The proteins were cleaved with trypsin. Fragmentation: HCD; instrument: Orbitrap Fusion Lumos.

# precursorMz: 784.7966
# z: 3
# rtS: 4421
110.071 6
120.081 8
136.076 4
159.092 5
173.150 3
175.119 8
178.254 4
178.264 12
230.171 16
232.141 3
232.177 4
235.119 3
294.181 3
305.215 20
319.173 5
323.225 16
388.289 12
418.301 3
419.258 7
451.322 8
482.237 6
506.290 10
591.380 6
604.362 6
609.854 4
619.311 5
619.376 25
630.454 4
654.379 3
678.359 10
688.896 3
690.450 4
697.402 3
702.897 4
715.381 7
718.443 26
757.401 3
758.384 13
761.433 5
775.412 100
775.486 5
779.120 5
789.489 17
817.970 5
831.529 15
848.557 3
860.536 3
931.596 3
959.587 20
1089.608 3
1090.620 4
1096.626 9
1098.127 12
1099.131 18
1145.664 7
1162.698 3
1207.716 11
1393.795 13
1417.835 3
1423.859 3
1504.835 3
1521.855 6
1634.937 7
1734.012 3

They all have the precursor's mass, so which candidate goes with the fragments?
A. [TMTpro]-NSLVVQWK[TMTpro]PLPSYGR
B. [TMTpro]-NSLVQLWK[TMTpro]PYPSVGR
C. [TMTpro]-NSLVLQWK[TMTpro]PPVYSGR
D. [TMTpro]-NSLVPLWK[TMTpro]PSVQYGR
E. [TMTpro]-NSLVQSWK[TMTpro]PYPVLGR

[TMTpro]-NSLVLQWK[TMTpro]PPVYSGR, option C. The b and y ion matches total 10 for A, 18 for B, 23 for C, 9 for D and 9 for E.

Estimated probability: 99%
Peak labels: 136.076 (imm Y), 159.092 (imm W), 175.119 (y(1)), 232.141 (y(2)), 294.181 (int PPV), 305.215 (cleaved tag), 319.173 (y(3)), 419.258 (b(1)), 482.237 (y(4)), 506.290 (b(2)), 591.380 (a(3)), 604.362 (y(8) 2+), 619.376 (b(3)), 678.359 (y(6)), 690.450 (a(4)), 697.402 (y(9) 2+), 718.443 (b(4)), 757.401 (y(7)-H2O), 758.384 (y(7)-NH3), 761.433 (y(10) 2+), 775.412 (y(7)), 779.120 (parent-NH3 3+), 789.489 (b(8) 2+), 817.970 (y(11) 2+), 831.529 (b(5)), 860.536 (int LQWK[TMTpro]), 931.596 (a(6)), 959.587 (b(6)), 1145.664 (b(7)), 1207.716 (y(8)), 1393.795 (y(9)), 1504.835 (y(10)-NH3), 1521.855 (y(10)), 1634.937 (y(11)), 1734.012 (y(12))